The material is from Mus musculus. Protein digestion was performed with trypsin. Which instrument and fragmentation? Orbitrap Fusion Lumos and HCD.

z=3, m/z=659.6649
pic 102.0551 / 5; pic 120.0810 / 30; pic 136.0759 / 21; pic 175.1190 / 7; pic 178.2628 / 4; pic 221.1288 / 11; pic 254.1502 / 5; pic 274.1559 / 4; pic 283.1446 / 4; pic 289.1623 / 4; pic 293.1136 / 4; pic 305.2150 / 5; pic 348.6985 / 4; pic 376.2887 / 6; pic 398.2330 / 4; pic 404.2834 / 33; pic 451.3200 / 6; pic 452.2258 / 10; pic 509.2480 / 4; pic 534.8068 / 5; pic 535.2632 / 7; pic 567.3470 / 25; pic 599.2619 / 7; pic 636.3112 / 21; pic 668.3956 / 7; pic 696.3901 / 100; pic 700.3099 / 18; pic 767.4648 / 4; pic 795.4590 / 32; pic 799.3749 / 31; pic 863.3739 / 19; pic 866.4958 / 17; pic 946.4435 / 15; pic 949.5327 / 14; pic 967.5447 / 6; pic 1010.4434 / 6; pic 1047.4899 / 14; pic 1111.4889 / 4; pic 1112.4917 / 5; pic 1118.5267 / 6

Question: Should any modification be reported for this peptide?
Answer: Yep: a TMTpro tag on the N-terminus and oxidation on M10.

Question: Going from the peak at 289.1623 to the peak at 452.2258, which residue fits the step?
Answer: Spacing 163.0635 -> tyrosine (Y), residue mass 163.0633.

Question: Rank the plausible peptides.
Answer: (+304.21)-VYEVATFYTM(+15.99)YNR
Match confidence: 99%
Other candidates: n/a

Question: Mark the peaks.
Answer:
- 175.1190: y1
- 289.1623: y2
- 452.2258: y3
- 599.2619: y4
- 700.3099: y5
- 863.3739: y6
- 1010.4434: y7
- 1111.4889: y8
- 404.2834: b1
- 567.3470: b2
- 696.3901: b3
- 795.4590: b4
- 866.4958: b5
- 967.5447: b6
- 535.2632: y4-CH4SO
- 636.3112: y5-CH4SO
- 799.3749: y6-CH4SO
- 946.4435: y7-CH4SO
- 1047.4899: y8-CH4SO
- 1118.5267: y9-CH4SO
- 949.5327: b6-H2O
- 376.2887: a1
- 668.3956: a3
- 767.4648: a4
- 293.1136: internal YE
- 102.0551: immonium E
- 120.0810: immonium F
- 136.0759: immonium Y
- 305.2150: cleaved tag
- 1112.4917: y8+i

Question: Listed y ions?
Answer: y1, y2, y3, y4, y5, y6, y7 and y8.

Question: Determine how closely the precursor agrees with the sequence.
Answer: Calculated m/z 659.6631 implies an error of +2.7 ppm.

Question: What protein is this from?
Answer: NADH dehydrogenase [ubiquinone] flavoprotein 2, mitochondrial (Ndufv2, Q9D6J6), residues 111 to 123.

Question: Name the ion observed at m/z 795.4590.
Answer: The peak at m/z 795.4590 is the ion b4, which here means the first 4 residues (VYEV), charge 1+.